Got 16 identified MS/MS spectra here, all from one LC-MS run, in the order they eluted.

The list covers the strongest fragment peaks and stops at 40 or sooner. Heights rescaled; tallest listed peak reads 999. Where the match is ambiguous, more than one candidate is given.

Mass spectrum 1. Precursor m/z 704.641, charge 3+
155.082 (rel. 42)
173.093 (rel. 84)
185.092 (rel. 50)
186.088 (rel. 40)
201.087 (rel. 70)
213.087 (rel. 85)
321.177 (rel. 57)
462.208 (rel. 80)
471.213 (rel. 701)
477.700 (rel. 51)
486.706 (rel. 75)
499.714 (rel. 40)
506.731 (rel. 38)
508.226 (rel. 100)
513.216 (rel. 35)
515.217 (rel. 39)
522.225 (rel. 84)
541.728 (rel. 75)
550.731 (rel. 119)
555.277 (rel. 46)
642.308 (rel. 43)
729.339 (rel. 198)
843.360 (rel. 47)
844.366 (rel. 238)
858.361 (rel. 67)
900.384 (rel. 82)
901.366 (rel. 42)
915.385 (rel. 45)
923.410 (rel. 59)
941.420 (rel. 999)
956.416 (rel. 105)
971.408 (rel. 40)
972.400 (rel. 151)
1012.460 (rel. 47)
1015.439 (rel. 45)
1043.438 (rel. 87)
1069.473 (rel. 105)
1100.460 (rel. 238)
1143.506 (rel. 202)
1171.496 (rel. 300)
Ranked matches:
#1 AEGEREGEGGAGAPDSSSFSSK	confident
Elemental formula: C84H130N26O38; Monoisotopic mass: 2110.9039 Da; Explained intensity: 91%; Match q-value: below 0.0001; Source protein: Microtubule-associated protein 1A (Map1a, Q9QYR6); Precursor neutral mass: 2110.901 Da
Assigned peaks: 173.093 a2; 185.092 internal-PD-CO; 186.088 internal-GGA; 201.087 b2; 213.087 internal-PD; 321.177 y3; 462.208 y9-H2O^2; 471.213 y9^2; 477.700 b10-H2O^2; 486.706 b10^2; 506.731 y10^2; 513.216 b11-H2O^2; 522.225 b11^2; 541.728 b12-H2O^2; 550.731 b12^2; 555.277 y5; 642.308 y6; 729.339 y7; 844.366 y8; 858.361 b8; 915.385 b9; 923.410 y9-H2O; 941.420 y9; 956.416 y20^2; 972.400 b10; 1012.460 y10; 1015.439 a11; 1043.438 b11; 1069.473 y11; 1100.460 b12; 1143.506 a13; 1171.496 b13

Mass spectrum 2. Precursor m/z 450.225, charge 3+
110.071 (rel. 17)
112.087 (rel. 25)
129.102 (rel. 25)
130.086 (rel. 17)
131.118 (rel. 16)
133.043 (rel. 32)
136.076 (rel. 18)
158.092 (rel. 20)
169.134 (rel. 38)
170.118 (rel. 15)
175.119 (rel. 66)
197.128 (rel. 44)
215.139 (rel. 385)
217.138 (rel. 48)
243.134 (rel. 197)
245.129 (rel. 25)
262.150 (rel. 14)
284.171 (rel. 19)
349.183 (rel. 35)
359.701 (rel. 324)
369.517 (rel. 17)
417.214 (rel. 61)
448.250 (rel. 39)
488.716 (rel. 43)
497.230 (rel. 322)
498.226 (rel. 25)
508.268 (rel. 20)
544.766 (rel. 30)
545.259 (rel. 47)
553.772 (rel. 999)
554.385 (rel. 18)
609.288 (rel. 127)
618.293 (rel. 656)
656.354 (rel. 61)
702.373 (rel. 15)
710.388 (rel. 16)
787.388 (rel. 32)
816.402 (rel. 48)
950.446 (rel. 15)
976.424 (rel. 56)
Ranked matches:
#1 LELC[+57.0215]DNRVSSR	confident
Elemental formula: C53H93N19O20S; Monoisotopic mass: 1347.6565 Da; Explained intensity: 88%; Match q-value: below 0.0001; Source protein: Cytochrome b-c1 complex subunit 6, mitochondrial (Uqcrh, P99028); Precursor neutral mass: 1347.653 Da
Assigned peaks: 112.087 immonium R-NH3; 133.043 immonium C(cam); 158.092 y1-NH3; 175.119 y1; 215.139 a2; 243.134 b2; 262.150 y2; 349.183 y3; 359.701 y6^2; 369.517 y9^3; 417.214 y7^2; 448.250 y4; 488.716 y8-NH3^2; 497.230 y8^2; 544.766 y9-H2O^2; 545.259 y9-NH3^2; 553.772 y9^2; 609.288 y10-H2O^2; 618.293 y10^2; 816.402 y7-NH3; 976.424 y8-NH3

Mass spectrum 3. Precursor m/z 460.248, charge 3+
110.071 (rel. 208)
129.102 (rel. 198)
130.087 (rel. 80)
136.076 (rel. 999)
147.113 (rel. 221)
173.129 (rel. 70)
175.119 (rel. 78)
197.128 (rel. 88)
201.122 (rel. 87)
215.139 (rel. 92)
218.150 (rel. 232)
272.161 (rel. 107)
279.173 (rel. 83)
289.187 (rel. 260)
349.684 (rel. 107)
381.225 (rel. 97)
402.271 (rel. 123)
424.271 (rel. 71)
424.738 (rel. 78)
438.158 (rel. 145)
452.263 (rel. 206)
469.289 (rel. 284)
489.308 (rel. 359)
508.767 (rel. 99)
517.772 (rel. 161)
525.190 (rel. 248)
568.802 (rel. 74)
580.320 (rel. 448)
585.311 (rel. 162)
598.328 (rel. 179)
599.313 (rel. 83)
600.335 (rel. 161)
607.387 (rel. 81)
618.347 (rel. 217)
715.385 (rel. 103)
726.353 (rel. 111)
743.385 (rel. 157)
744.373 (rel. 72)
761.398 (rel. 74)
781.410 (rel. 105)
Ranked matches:
#1 EIRAQYESLAAK	confident
Elemental formula: C60H99N17O20; Monoisotopic mass: 1377.7252 Da; Explained intensity: 71%; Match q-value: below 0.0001; Precursor neutral mass: 1377.722 Da
Assigned peaks: 129.102 y1-H2O; 130.087 y1-NH3; 136.076 immonium Y; 147.113 y1; 201.122 y2-NH3; 215.139 a2; 218.150 y2; 272.161 y3-NH3; 289.187 y3; 381.225 b3-H2O; 402.271 y4; 452.263 b4-H2O; 469.289 internal-IRAQ; 489.308 y5; 568.802 y10^2; 580.320 b5-H2O; 598.328 b5; 600.335 y6-H2O; 618.347 y6; 743.385 b6-H2O; 744.373 b6-NH3; 761.398 b6; 781.410 y7

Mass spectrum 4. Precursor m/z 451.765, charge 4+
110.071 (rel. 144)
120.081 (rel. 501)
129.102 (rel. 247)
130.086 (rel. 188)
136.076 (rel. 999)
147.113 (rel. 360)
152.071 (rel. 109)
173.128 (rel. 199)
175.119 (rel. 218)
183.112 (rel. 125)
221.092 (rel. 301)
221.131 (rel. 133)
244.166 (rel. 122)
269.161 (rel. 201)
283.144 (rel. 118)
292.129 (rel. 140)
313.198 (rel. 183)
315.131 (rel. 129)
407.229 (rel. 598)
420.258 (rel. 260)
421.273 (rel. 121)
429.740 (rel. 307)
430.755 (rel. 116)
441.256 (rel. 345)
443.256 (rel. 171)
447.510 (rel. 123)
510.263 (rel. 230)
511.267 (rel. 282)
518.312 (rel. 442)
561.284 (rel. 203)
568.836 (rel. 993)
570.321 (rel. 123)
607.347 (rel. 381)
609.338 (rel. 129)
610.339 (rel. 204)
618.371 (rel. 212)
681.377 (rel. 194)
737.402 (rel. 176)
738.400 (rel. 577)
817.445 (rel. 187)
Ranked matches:
#1 RGVQQVTGHGGLRGLLR	probable
Elemental formula: C76H134N30O21; Monoisotopic mass: 1803.0340 Da; Explained intensity: 27%; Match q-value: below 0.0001; Source protein: NADH dehydrogenase [ubiquinone] 1 alpha subcomplex subunit 12 (Ndufa12, Q7TMF3); Precursor neutral mass: 1803.031 Da
Assigned peaks: 110.071 immonium H; 175.119 y1; 221.131 b4^2; 313.198 b3; 421.273 y8^2; 441.256 b4; 447.510 prec-NH3^4; 518.312 y10^2; 568.836 y11^2; 618.371 y12^2

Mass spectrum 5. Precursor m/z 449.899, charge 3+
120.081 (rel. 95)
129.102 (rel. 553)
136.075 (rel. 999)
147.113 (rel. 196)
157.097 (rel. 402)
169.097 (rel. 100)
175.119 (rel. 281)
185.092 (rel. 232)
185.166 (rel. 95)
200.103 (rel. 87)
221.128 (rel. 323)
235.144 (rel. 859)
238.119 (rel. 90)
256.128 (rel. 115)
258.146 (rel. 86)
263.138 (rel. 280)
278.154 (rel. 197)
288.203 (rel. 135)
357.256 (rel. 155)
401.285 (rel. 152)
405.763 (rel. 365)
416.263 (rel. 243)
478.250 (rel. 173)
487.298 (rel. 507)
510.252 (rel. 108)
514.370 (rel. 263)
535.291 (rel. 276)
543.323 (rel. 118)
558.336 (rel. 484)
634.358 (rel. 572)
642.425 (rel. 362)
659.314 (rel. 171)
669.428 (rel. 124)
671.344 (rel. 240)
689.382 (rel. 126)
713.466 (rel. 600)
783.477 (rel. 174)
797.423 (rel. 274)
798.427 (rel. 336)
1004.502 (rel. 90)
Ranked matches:
#1 NTKWEMAAQLR	confident
Elemental formula: C58H94N18O17S; Monoisotopic mass: 1346.6765 Da; Explained intensity: 18%; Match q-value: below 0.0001; Precursor neutral mass: 1346.675 Da
Assigned peaks: 175.119 y1; 288.203 y2; 416.263 y3; 487.298 y4; 558.336 y5; 659.314 b5; 689.382 y6; 1004.502 y8
Probable co-eluting peptide: SPAQILLR (2+, m/z 449.28): 185.092 b2; 256.128 b3; 401.285 y3; 514.370 y4; 642.425 y5; 713.466 y6

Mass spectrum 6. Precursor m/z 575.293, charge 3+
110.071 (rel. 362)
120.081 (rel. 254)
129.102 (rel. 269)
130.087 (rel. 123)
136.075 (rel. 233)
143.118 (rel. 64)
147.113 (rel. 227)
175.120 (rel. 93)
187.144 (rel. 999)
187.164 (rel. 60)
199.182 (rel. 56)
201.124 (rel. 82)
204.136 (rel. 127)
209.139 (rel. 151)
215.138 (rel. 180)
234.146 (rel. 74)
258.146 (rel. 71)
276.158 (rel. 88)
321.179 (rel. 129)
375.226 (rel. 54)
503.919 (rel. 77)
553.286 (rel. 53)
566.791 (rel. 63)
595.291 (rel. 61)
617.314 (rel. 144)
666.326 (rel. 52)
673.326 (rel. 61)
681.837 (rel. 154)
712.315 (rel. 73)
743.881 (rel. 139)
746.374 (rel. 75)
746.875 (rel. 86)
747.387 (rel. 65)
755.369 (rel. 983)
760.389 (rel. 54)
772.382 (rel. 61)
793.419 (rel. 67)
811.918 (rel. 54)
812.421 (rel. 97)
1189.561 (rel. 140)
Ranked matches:
#1 TIFEYHRVELDSSK	confident
Elemental formula: C77H118N20O25; Monoisotopic mass: 1722.8577 Da; Explained intensity: 73%; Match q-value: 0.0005; Source protein: Plexin domain-containing protein 1 (Plxdc1, Q91ZV7); Precursor neutral mass: 1722.857 Da
Assigned peaks: 110.071 immonium H; 120.081 immonium F; 129.102 y1-H2O; 130.087 y1-NH3; 136.075 immonium Y; 147.113 y1; 187.144 a2; 215.138 b2; 234.146 y2; 321.179 y3; 503.919 y12^3; 617.314 y10^2; 673.326 y11-NH3^2; 681.837 y11^2; 746.374 y12-H2O^2; 746.875 y12-H2O^2+i; 755.369 y12^2; 811.918 y13^2; 812.421 y13^2+i

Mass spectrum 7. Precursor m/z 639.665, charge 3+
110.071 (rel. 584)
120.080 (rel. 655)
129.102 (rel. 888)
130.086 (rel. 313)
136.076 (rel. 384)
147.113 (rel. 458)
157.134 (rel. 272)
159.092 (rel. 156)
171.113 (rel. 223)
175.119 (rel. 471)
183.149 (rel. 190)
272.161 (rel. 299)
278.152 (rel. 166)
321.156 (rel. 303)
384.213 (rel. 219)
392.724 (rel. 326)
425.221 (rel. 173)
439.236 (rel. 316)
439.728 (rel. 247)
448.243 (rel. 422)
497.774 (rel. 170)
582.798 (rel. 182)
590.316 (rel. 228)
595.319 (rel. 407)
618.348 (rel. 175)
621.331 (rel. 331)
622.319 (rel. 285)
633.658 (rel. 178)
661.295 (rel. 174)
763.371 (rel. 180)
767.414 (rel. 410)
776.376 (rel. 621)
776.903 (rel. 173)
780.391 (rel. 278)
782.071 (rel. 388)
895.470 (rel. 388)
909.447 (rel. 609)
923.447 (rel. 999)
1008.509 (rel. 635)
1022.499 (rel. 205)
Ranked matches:
#1 QGRPTINQVFGEGTDAVK	probable
Elemental formula: C82H133N25O28; Monoisotopic mass: 1915.9752 Da; Explained intensity: 49%; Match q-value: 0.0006; Source protein: Rho guanine nucleotide exchange factor TIAM1 (Tiam1, Q60610); Precursor neutral mass: 1915.973 Da
Assigned peaks: 120.080 immonium F; 129.102 y1-H2O; 130.086 y1-NH3; 147.113 y1; 171.113 internal-AV; 384.213 b7^2; 439.236 b4; 439.728 b8-NH3^2; 448.243 b8^2; 497.774 b9^2; 590.316 y6; 633.658 prec-H2O^3; 767.414 b7; 776.376 y8; 895.470 b8; 923.447 y9; 1022.499 y10

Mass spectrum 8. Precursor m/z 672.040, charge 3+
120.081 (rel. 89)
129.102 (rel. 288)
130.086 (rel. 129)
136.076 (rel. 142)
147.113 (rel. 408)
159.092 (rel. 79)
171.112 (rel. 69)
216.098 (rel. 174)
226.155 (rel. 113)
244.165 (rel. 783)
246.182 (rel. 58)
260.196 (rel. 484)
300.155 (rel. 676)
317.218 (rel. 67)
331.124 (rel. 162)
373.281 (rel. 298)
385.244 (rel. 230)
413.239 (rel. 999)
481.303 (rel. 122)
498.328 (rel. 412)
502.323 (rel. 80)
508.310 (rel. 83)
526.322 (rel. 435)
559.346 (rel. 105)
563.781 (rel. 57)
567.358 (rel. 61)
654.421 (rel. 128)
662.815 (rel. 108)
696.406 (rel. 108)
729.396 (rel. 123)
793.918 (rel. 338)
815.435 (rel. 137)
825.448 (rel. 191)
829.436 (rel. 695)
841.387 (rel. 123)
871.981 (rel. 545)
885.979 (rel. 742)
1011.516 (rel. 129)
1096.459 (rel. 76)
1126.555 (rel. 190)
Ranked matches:
#1 RISASPQRLTAFEEAIPK	probable
Elemental formula: C89H148N26O27; Monoisotopic mass: 2013.1007 Da; Explained intensity: 38%; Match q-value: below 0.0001; Precursor neutral mass: 2013.098 Da
Assigned peaks: 120.081 immonium F; 129.102 y1-H2O; 130.086 y1-NH3; 147.113 y1; 226.155 y2-H2O; 244.165 y2; 729.396 b13^2; 793.918 b14^2; 815.435 y7-H2O; 829.436 b15^2; 885.979 b16^2

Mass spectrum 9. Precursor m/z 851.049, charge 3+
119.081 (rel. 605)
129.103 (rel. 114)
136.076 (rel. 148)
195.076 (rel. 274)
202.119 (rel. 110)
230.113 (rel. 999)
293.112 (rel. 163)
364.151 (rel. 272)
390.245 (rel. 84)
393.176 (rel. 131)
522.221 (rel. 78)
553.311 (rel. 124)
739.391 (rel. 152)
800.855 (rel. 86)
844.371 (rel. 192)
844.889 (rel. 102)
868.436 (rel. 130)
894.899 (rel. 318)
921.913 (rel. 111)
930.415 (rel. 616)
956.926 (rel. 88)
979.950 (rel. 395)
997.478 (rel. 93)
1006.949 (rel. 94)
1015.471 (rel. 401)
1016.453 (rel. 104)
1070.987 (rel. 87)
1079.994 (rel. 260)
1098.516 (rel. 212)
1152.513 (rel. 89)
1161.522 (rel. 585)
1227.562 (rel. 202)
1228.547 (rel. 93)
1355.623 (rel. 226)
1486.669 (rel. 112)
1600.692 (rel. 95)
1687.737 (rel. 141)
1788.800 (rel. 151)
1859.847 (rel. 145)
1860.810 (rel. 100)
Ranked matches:
#1 TQYEAVATSNMQETEEWYRSK	confident
Elemental formula: C109H163N29O40S; Monoisotopic mass: 2550.1333 Da; Explained intensity: 84%; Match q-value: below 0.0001; Source protein: Glial fibrillary acidic protein (Gfap, P03995); Precursor neutral mass: 2550.125 Da
Assigned peaks: 129.103 y1-H2O; 136.076 immonium Y; 202.119 a2; 230.113 b2; 293.112 internal-YE; 364.151 internal-YEA; 390.245 y3; 393.176 b3; 522.221 b4; 553.311 y4; 739.391 y5; 800.855 y12^2; 844.371 y13^2; 868.436 y6; 894.899 y14^2; 921.913 y15-NH3^2; 930.415 y15^2; 979.950 y16^2; 997.478 y7; 1006.949 y17-NH3^2; 1015.471 y17^2; 1070.987 y18-H2O^2; 1079.994 y18^2; 1098.516 y8; 1152.513 y19-H2O^2; 1161.522 y19^2; 1227.562 y9; 1355.623 y10; 1486.669 y11; 1600.692 y12; 1687.737 y13; 1788.800 y14; 1859.847 y15

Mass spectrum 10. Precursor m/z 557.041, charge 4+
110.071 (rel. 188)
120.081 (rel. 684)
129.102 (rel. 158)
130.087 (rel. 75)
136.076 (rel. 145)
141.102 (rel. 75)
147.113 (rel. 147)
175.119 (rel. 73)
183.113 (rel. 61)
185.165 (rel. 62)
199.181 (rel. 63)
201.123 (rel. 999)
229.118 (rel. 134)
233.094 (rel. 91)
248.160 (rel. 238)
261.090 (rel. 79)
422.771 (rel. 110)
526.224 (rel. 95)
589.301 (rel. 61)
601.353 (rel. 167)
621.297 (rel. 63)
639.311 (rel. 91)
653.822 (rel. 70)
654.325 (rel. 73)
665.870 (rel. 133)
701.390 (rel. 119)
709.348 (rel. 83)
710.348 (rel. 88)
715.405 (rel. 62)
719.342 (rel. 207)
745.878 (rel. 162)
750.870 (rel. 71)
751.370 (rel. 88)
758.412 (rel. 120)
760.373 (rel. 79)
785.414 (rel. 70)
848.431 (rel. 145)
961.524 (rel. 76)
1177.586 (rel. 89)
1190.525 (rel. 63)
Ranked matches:
#1 HSDVSLANAELEDSRISLLR	probable
Elemental formula: C93H157N29O34; Monoisotopic mass: 2224.1448 Da; Explained intensity: 23%; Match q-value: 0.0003; Source protein: Regulating synaptic membrane exocytosis protein 2 (Rims2, Q9EQZ7); Precursor neutral mass: 2224.135 Da
Assigned peaks: 110.071 immonium H; 175.119 y1; 422.771 y7^2; 526.224 b5; 601.353 y10^2; 621.297 b6-H2O; 639.311 b6; 665.870 y11^2; 701.390 y12^2; 710.348 b7; 758.412 y13^2; 785.414 y14-NH3^2

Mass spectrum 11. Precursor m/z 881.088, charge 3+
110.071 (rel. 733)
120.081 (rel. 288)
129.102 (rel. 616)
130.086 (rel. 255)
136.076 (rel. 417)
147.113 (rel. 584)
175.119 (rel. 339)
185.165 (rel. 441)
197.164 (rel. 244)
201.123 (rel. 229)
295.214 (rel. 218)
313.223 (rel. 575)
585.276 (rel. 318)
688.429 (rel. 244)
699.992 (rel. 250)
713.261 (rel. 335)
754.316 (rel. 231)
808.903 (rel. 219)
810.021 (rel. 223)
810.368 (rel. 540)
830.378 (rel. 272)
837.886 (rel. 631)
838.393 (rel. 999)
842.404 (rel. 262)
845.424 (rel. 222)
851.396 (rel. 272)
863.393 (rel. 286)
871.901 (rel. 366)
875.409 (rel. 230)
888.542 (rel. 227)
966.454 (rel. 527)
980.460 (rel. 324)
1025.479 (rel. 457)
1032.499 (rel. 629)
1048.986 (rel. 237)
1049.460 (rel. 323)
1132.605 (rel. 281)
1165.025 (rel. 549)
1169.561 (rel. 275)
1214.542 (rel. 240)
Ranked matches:
#1 KAIPPGC[+57.0215]GDEPEEEDESILDTVIK	probable
Elemental formula: C112H181N27O44S; Monoisotopic mass: 2640.2476 Da; Explained intensity: 37%; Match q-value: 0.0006; Source protein: Complexin-1 (Cplx1, P63040); Precursor neutral mass: 2640.242 Da
Assigned peaks: 129.102 y1-H2O; 130.086 y1-NH3; 147.113 y1; 295.214 b3-H2O; 313.223 b3; 688.429 y6; 808.903 y14^2; 838.393 y23^3; 875.409 prec-NH3^3; 888.542 y8; 1025.479 b10; 1132.605 y10; 1165.025 y21^2

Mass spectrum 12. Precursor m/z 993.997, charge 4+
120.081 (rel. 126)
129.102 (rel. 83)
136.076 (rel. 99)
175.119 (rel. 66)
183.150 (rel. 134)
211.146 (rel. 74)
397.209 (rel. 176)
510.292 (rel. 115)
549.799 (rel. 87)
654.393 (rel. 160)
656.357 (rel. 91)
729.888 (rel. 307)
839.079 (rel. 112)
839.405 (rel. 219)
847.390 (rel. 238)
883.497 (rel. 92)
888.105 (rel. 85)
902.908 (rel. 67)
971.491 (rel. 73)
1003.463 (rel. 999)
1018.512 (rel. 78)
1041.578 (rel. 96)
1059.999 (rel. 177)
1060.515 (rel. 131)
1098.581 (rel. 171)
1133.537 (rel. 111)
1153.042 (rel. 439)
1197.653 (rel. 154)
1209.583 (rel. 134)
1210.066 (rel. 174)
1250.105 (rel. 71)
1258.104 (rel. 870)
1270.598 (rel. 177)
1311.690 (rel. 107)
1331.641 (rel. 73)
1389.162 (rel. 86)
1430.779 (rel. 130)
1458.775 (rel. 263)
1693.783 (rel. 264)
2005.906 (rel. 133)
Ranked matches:
#1 VSRTPITQGTGVNFPIGEIPSQPYYHDMNSGVNLQR	probable
Elemental formula: C174H270N50O55S; Monoisotopic mass: 3971.9588 Da; Explained intensity: 88%; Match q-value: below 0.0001; Precursor neutral mass: 3971.959 Da
Assigned peaks: 120.081 immonium F; 136.076 immonium Y; 175.119 y1; 183.150 internal-PI-CO; 211.146 internal-PI; 397.209 internal-PIGE; 510.292 internal-PIGEI; 549.799 b11^2; 654.393 b6; 656.357 b13^2; 729.888 b14^2; 839.079 y22^3; 847.390 y14^2; 883.497 b8; 888.105 y23^3; 902.908 y15-NH3^2; 1003.463 y17^2; 1018.512 y9; 1041.578 b10; 1059.999 y18^2; 1098.581 b11; 1133.537 y10; 1153.042 y20^2; 1197.653 b12; 1209.583 y21^2; 1258.104 y22^2; 1270.598 y11; 1311.690 b13; 1331.641 y23^2; 1430.779 a14; 1458.775 b14; 1693.783 y14; 2005.906 y17

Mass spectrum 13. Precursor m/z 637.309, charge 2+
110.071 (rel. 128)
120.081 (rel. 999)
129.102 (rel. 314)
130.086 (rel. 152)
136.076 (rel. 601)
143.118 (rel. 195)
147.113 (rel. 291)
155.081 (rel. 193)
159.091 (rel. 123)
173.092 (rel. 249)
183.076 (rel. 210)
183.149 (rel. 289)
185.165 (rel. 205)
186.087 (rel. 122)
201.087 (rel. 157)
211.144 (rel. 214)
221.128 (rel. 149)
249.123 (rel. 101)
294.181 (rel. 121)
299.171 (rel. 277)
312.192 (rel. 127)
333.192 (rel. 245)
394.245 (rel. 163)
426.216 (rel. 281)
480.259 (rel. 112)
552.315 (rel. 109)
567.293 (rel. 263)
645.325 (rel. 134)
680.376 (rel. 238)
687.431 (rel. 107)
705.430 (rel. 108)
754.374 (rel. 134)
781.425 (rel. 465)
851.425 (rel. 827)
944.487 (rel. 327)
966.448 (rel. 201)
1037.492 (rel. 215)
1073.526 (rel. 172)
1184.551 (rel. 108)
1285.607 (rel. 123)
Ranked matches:
#1 EAEYTLSFWK	confident
Elemental formula: C61H84N12O18; Monoisotopic mass: 1272.6027 Da; Explained intensity: 51%; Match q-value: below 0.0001; Source protein: Alsin (Als2, Q920R0); Precursor neutral mass: 1272.603 Da
Assigned peaks: 120.081 immonium F; 129.102 y1-H2O; 130.086 y1-NH3; 136.076 immonium Y; 147.113 y1; 159.091 immonium W; 173.092 a2; 183.076 b2-H2O; 201.087 b2; 333.192 y2; 480.259 y3; 567.293 y4; 680.376 y5; 781.425 y6; 944.487 y7; 1073.526 y8

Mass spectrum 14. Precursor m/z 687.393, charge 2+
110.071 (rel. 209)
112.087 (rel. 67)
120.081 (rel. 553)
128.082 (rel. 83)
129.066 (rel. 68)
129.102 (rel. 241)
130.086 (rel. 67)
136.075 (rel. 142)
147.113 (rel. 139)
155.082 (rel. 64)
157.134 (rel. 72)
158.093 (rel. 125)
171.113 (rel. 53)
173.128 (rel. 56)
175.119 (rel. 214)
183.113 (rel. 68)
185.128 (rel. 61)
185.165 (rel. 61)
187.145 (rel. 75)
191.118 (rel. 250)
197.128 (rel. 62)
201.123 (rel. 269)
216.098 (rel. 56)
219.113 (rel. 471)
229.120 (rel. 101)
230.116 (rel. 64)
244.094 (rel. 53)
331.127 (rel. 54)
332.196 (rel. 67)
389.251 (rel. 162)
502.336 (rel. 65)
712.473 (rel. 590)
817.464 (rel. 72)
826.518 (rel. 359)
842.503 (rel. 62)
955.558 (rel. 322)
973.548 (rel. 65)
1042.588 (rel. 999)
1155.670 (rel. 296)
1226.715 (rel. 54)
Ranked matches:
#1 FAISENPLITLR	confident
Elemental formula: C63H104N16O18; Monoisotopic mass: 1372.7715 Da; Explained intensity: 76%; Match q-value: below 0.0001; Precursor neutral mass: 1372.771 Da
Assigned peaks: 112.087 immonium R-NH3; 120.081 immonium F; 157.134 internal-AI-CO; 158.093 y1-NH3; 173.128 internal-IS-CO; 175.119 y1; 183.113 internal-IS-H2O; 185.128 internal-AI; 191.118 a2; 201.123 internal-IS; 216.098 internal-EN-CO; 219.113 b2; 244.094 internal-EN; 331.127 internal-SEN; 332.196 b3; 389.251 y3; 502.336 y4; 712.473 y6; 826.518 y7; 955.558 y8; 1042.588 y9; 1155.670 y10; 1226.715 y11

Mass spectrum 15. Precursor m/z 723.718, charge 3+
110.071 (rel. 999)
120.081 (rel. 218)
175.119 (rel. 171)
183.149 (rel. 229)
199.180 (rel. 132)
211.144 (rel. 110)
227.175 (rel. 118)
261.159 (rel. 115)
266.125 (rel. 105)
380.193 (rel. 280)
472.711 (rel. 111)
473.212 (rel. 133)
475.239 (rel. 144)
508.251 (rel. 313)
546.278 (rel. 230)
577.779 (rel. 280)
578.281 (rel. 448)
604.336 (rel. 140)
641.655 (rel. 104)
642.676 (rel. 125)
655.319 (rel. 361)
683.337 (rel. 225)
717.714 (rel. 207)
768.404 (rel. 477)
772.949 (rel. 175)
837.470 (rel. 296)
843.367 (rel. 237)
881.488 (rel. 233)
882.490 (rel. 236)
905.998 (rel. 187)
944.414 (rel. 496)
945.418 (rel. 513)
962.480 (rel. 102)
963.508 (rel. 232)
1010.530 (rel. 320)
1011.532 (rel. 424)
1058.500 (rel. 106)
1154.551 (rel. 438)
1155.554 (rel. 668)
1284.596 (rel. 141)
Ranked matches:
#1 GSVDHELQQIIRDNLYLR	probable
Elemental formula: C94H153N29O30; Monoisotopic mass: 2168.1338 Da; Explained intensity: 28%; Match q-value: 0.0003; Precursor neutral mass: 2168.132 Da
Assigned peaks: 110.071 immonium H; 175.119 y1; 380.193 internal-HEL; 508.251 internal-HELQ; 642.676 y15^3; 717.714 prec-H2O^3; 772.949 y12^2; 837.470 y13^2; 905.998 y14^2; 963.508 y15^2

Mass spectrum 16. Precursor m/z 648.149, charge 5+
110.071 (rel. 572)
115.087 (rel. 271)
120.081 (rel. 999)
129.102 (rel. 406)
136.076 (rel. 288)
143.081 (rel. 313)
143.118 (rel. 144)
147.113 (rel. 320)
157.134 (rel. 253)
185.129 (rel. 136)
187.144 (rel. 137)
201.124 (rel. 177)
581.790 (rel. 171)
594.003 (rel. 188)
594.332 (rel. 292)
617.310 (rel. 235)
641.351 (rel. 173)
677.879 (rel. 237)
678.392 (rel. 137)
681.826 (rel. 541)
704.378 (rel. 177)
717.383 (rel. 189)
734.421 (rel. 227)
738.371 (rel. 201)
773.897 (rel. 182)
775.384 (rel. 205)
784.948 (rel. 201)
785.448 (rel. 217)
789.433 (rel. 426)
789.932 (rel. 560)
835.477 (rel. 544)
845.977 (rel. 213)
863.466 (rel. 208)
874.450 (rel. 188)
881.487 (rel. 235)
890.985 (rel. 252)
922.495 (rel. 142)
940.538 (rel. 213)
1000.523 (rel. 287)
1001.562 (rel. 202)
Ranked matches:
#1 FKEPHAAFYAAEIAIGLFFLHNQGIIYR	probable
Elemental formula: C157H226N38O37; Monoisotopic mass: 3235.6971 Da; Explained intensity: 57%; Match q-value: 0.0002; Precursor neutral mass: 3235.709 Da
Assigned peaks: 110.071 immonium H; 115.087 internal-AA-CO; 120.081 immonium F; 136.076 immonium Y; 143.081 internal-AA; 157.134 internal-IA-CO; 185.129 internal-IA; 581.790 b10^2; 617.310 b11^2; 681.826 b12^2; 704.378 y11^2; 738.371 b13^2; 773.897 b14^2; 789.433 y13^2; 789.932 y13^2+i; 845.977 y14^2; 863.466 y7; 881.487 y15^2; 1000.523 y8

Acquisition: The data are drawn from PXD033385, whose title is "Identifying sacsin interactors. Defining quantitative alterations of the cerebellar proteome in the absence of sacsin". Organisms in this study: Homo sapiens and Mus musculus. Experimental condition: strain: C57BL/6; material: cerebellum; genotype: wild type; extract: whole tissue lysate (8 M urea); method: Orbitrap Exploris 480. Digestion: trypsin. Fragment ions were generated by HCD.